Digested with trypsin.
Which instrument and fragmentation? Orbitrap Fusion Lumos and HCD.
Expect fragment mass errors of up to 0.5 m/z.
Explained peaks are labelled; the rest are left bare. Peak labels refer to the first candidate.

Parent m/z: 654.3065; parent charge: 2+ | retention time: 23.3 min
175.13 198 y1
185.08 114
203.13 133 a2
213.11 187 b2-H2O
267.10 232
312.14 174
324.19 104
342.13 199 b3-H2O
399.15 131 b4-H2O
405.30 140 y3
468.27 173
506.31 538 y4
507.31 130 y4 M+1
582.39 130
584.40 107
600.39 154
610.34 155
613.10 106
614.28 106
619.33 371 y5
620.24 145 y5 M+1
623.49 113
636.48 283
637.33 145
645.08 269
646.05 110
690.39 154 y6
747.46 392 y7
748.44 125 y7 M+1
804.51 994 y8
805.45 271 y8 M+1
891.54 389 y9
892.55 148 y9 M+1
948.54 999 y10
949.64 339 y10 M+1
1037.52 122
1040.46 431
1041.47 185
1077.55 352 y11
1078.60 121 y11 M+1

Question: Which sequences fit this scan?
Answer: ETEGSGGAITTER
Match probability: 0.99

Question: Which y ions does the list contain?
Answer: y1, y3, y4, y5, y6, y7, y8, y9, y10 and y11.

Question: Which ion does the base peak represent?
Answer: m/z 948.54 is due to y10, that is, the last 10 residues (GSGGAITTER), charge 1+.

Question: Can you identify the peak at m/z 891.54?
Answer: The peak at m/z 891.54 belongs to y9, i.e. the last 9 residues (SGGAITTER), charge 1+.

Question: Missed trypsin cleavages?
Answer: No missed cleavages.